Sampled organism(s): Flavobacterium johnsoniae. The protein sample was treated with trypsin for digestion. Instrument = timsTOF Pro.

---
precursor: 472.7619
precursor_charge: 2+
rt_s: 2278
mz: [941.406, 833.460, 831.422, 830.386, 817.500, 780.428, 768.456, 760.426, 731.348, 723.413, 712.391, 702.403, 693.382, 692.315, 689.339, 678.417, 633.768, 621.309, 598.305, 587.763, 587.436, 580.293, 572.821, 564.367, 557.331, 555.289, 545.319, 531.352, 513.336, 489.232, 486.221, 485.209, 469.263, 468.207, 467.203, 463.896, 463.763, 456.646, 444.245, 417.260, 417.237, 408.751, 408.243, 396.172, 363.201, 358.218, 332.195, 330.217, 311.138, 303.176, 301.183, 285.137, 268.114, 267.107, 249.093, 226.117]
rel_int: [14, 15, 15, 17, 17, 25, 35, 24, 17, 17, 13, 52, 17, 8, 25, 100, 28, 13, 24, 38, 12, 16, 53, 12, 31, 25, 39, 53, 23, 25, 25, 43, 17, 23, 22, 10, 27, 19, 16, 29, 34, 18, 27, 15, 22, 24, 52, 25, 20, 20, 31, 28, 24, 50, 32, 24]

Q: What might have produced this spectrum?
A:
* EHFALLSK: firm

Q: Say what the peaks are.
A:
267.11: b2
332.20: int. FAL
396.17: b3-H2O
408.24: y7^2
463.76: parent-H2O^2
467.20: b4-H2O
485.21: b4
513.34: y5-H2O
531.35: y5
580.29: b5-H2O
598.31: b5
678.42: y6
693.38: b6-H2O

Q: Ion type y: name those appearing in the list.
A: y5, y6 and y7.